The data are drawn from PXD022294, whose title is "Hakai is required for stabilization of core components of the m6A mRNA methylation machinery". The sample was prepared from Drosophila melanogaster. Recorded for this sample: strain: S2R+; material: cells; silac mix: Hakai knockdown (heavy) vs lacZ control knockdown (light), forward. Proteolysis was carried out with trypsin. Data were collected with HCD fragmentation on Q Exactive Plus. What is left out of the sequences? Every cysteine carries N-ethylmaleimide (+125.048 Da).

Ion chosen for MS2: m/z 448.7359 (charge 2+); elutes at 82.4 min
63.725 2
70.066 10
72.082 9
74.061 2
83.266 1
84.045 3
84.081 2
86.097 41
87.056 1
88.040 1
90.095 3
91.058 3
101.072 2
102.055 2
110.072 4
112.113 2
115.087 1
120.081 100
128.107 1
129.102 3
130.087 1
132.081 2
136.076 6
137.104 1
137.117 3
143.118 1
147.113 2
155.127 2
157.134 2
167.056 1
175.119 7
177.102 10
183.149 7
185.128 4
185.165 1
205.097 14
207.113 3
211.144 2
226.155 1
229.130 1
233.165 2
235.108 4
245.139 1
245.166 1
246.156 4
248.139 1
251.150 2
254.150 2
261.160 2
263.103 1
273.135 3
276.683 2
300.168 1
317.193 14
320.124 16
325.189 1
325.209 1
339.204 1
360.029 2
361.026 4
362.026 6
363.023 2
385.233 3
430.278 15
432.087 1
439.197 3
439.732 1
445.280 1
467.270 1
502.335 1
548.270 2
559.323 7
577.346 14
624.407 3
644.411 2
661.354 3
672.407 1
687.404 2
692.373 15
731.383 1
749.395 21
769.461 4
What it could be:
1. FGDFLAAR (0.99)
Mods: none
Backbone bonds with an ion: 7 of 7
Residues whose order the peaks leave open: none
Labelled peaks:
86.10,imm L/I
88.04,imm D
120.08,imm F
157.13,internal LA-CO
175.12,y1
177.10,a2
185.13,internal LA
205.10,b2
229.13,y2-NH3
233.17,internal FL-CO
235.11,internal DF-CO
246.16,y2
261.16,internal FL
263.10,internal DF
300.17,y3-NH3
317.19,y3
320.12,b3
430.28,y4
439.73,prec-H2O^2+
577.35,y5
692.37,y6
731.38,y7-H2O
749.40,y7